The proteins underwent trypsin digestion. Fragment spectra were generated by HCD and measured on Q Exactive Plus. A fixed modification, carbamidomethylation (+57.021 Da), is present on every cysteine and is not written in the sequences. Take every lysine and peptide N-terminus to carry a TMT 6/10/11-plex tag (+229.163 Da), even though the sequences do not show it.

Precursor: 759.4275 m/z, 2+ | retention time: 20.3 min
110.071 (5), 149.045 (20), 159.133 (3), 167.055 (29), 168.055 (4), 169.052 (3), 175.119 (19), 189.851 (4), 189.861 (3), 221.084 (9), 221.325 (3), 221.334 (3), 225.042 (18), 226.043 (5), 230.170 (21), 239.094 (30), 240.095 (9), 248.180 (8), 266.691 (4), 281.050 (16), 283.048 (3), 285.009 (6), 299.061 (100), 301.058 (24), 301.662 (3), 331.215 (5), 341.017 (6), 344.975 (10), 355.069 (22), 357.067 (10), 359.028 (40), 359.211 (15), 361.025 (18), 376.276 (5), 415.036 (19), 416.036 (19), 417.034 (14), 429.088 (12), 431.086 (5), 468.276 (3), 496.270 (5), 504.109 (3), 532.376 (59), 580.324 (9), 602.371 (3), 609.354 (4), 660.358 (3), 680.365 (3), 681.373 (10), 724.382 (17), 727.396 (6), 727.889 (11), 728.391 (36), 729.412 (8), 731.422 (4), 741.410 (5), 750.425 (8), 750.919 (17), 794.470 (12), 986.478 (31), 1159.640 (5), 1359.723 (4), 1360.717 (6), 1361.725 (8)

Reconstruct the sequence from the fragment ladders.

The precursor is at m/z 759.4275, its charge is 2+, and its neutral mass is 1516.840 Da.

The y-ion series, read from the C-terminus, with a start of 19.018 (water plus a proton):
y1 175.119: +156.101 = R
y2 532.376: +357.257 = K(+229.16)
y4 794.470: +262.094 = tentatively D + F, or M + M, order unknown
y(n) 1159.640: +365.170 = a gap, left open
Subtracting the last y ion from MH+: 358.21 = E with the terminal +229.16

b series, N-terminal residue first, counted from a proton (1.007):
b1 359.211: +358.204 = E with the terminal +229.16
b2 496.270: +137.059 = H
b3 609.354: +113.084 = L/I
b4 724.382: +115.028 = D
b6 986.478: +262.096 = tentatively D + F, or M + M, order unknown
Subtracting water and the last b ion from MH+: 513.36 = tentatively K(+229.16) + R, order unknown

That gives EHLD<gap 262.096>KR; these steps do not settle the rest. Each L may be isoleucine.

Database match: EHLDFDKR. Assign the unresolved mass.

The gap of 262.096 is FD, calculated 262.095.
Its calculated mass is 1516.840 Da, and the precursor gives 1516.840.

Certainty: confident, 99%
Fragment ions:
imm. H 110.071
y1 175.119
intact tag 230.170
a1 331.215
b1 359.211
a2 468.276
b2 496.270
y2 532.376
y7++ 580.324
b3 609.354
b4 724.382
p-H2O++ 750.425
p-NH3++ 750.919
y4 794.470
b6 986.478
y7 1159.640